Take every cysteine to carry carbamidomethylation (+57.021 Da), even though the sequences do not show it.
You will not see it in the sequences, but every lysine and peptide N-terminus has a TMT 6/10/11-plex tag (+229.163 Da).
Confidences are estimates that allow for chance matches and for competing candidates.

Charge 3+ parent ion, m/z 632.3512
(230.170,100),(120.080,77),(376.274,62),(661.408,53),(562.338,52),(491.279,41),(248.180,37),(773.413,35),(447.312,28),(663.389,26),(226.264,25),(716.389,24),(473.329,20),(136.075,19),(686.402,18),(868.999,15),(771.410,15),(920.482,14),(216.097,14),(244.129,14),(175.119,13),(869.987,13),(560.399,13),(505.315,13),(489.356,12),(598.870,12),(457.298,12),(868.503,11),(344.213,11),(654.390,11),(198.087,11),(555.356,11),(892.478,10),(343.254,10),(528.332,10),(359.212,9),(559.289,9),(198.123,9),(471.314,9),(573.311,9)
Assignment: NFPQGFNTVVGEK, probability 99%
Elemental formula: C81[13C]8H137N19[15N]2O24
Theoretical neutral mass: 1894.0354 Da
Mass error: -1.9 ppm
Identified fragments: 120.080 (imm. F), 198.087 (NT-18 internal), 216.097 (NT internal), 230.170 (cleaved tag), 344.213 (b1), 376.274 (y1), 491.279 (b2), 505.315 (y2), 562.338 (y3), 661.408 (y4), 716.389 (b4), 773.413 (b5), 920.482 (b6)

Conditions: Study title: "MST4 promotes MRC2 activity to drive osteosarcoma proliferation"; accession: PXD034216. Biological source: Homo sapiens. Peptides were produced with trypsin as the protease. Instrument: Orbitrap Fusion (fragmentation by HCD).